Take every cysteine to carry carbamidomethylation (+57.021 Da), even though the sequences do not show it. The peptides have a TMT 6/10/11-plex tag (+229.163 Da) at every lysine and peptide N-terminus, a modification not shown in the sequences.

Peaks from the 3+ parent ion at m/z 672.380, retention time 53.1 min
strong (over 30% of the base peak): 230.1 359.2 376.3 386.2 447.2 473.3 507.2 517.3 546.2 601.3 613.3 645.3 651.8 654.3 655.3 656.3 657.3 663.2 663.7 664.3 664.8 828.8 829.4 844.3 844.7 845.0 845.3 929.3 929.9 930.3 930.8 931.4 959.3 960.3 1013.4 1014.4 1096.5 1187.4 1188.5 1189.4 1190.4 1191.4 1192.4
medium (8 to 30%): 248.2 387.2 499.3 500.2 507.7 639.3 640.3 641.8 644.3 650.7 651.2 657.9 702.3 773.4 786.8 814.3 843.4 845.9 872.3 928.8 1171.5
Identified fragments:
359.2 → y3
546.2 → b3
645.3 → b4
702.3 → b5
773.4 → b6
828.8 → b13 2+
843.4 → y15 2+
844.3 → b7
872.3 → b14 2+
1013.4 → y7
1014.4 → y7 M+1
1171.5 → y9
Likeliest peptide: TSQVGAASAPAKESPR
Reliability: confident, 99%
Other contenders: n/a
Monoisotopic mass: 2014.1213 Da
Explained intensity: 15%
Bond coverage: 9 of 15
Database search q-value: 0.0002
Protein match: Treacle protein (TCOF1, Q13428)
Residues: 368-383
Precursor neutral mass: 2014.118 Da

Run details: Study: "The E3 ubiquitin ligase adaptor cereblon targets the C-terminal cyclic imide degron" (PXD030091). Organisms in this study: Homo sapiens and Bos taurus. Recorded for this sample: strain: MM.1S; material: cells. Digestion: trypsin. Spectra were acquired by CID fragmentation; the instrument was Orbitrap Fusion Lumos. Fragment m/z values are accurate only to about 0.5.